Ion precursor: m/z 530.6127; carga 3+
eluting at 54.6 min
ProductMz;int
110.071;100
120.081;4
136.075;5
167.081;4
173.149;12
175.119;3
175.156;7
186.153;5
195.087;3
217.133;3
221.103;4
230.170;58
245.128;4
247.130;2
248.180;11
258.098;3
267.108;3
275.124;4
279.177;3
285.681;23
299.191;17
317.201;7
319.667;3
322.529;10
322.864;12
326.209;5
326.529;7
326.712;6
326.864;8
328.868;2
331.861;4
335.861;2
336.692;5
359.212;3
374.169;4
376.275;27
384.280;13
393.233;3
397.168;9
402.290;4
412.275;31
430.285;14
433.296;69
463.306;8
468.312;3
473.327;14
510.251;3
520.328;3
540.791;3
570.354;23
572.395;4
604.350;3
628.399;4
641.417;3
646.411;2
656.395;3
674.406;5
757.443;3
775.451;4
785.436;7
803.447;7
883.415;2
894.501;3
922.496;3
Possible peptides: {"(tmt)-S(ph)IPFEHHGK(tmt)": 0.99}
Modified residues: a TMT 6/10/11-plex tag on the N-terminus, phosphorylation on S1 and a TMT 6/10/11-plex tag on K9
Chemical formula: C64[13C]8H111N16[15N]2O20P
Explained intensity: 61%
Source protein: Isoform 2 of Casein kinase I isoform delta (CSNK1D, P48730-2)
Location: 401-409
Cleavage: one end was not made by the enzyme
Residues whose order the peaks leave open: P3-E5
Peak assignments:
imm H	110.071
imm F	120.081
int. HG	195.087
int. PF-CO	217.133
whole tag	230.170
int. PF	245.128
int. HH-CO	247.130
int. EH	267.108
int. HH	275.124
y3²⁺	285.681
int. PFE	374.169
y1	376.275
b1	397.168
b2-H3PO4	412.275
y2	433.296
b2	510.251
y7²⁺	540.791
y3	570.354
b4-H3PO4	656.395
b5-H3PO4	785.436
b5	883.415
b6-H3PO4	922.496

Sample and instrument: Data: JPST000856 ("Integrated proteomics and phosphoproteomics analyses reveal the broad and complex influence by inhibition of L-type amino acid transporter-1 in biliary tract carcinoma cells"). The sample originates from Homo sapiens. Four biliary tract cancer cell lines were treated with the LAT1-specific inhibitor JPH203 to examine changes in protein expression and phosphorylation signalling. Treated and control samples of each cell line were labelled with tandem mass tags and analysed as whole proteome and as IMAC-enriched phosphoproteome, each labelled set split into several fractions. Sample conditions: strain: HuCCT1; material: biliary tract cancer cells; extract: IMAC phosphopeptide enrichment. Protease used: trypsin. Which instrument? Q Exactive.